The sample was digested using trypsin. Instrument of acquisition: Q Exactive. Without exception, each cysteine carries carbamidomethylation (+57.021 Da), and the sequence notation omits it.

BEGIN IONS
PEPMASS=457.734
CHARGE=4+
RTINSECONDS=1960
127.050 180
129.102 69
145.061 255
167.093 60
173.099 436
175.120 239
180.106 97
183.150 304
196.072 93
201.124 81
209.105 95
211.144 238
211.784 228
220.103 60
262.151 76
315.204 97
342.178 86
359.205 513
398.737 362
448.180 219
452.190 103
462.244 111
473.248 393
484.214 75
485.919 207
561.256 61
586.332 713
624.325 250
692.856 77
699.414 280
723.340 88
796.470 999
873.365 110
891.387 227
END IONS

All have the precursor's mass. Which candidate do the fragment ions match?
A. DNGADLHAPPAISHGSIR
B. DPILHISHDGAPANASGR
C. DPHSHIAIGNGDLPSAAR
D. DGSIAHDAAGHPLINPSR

D, namely DGSIAHDAAGHPLINPSR. Matched b and y fragment ions: 2 for A, 1 for B, 1 for C and 13 for D.

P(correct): 0.99
Peaks accounted for: a2 145.061, y1 175.120, y3(2+) 180.106, internal PL-CO 183.150, internal SI 201.124, internal AH 209.105, internal PL 211.144, y2 262.151, y3-NH3 342.178, y3 359.205, y7(2+) 398.737, y13(3+) 462.244, y4 473.248, y14(3+) 485.919, y5 586.332, y12(2+) 624.325, y13(2+) 692.856, y6 699.414, y7 796.470